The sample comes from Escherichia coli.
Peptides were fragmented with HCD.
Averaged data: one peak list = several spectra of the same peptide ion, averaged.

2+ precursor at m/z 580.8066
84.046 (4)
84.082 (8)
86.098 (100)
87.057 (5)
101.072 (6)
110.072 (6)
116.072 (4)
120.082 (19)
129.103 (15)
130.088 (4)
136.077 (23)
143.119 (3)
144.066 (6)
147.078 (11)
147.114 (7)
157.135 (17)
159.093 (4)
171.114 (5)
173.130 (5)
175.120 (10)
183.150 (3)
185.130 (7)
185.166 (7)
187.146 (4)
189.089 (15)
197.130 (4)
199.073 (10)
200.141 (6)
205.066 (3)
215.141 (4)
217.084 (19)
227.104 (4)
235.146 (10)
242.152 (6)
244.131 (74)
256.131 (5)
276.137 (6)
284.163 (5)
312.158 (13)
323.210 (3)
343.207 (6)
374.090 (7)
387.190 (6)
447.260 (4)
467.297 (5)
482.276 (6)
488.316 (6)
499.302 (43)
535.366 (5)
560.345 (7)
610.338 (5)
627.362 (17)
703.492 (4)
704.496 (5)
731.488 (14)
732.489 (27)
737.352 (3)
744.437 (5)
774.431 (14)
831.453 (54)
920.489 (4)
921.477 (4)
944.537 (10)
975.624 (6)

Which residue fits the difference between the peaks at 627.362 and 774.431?
Gap of 147.069 observed, consistent with residue mass 147.068 for phenylalanine (F).

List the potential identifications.
DTLGFQPNLR
Confidence: high
Lower-ranked matches: nothing close

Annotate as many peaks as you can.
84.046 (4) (immonium Q-NH3)
84.082 (8) (unassigned)
86.098 (100) (immonium L/I)
87.057 (5) (immonium N)
101.072 (6) (immonium Q)
110.072 (6) (unassigned)
116.072 (4) (unassigned)
120.082 (19) (immonium F)
129.103 (15) (unassigned)
130.088 (4) (unassigned)
136.077 (23) (unassigned)
143.119 (3) (internal-LG-CO)
144.066 (6) (unassigned)
147.078 (11) (unassigned)
147.114 (7) (unassigned)
157.135 (17) (unassigned)
159.093 (4) (unassigned)
171.114 (5) (internal-LG)
173.130 (5) (unassigned)
175.120 (10) (y1)
183.150 (3) (unassigned)
185.130 (7) (unassigned)
185.166 (7) (unassigned)
187.146 (4) (internal-TL-CO)
189.089 (15) (a2)
197.130 (4) (internal-TL-H2O)
199.073 (10) (b2-H2O)
200.141 (6) (unassigned)
205.066 (3) (unassigned)
215.141 (4) (internal-TL)
217.084 (19) (b2)
227.104 (4) (unassigned)
235.146 (10) (unassigned)
242.152 (6) (unassigned)
244.131 (74) (unassigned)
256.131 (5) (unassigned)
276.137 (6) (internal-FQ)
284.163 (5) (unassigned)
312.158 (13) (b3-H2O)
323.210 (3) (unassigned)
343.207 (6) (unassigned)
374.090 (7) (unassigned)
387.190 (6) (b4)
447.260 (4) (unassigned)
467.297 (5) (unassigned)
482.276 (6) (y4-NH3)
488.316 (6) (unassigned)
499.302 (43) (y4)
535.366 (5) (unassigned)
560.345 (7) (unassigned)
610.338 (5) (y5-NH3)
627.362 (17) (y5)
703.492 (4) (unassigned)
704.496 (5) (unassigned)
731.488 (14) (unassigned)
732.489 (27) (unassigned)
737.352 (3) (unassigned)
744.437 (5) (unassigned)
774.431 (14) (y6)
831.453 (54) (y7)
920.489 (4) (unassigned)
921.477 (4) (unassigned)
944.537 (10) (y8)
975.624 (6) (unassigned)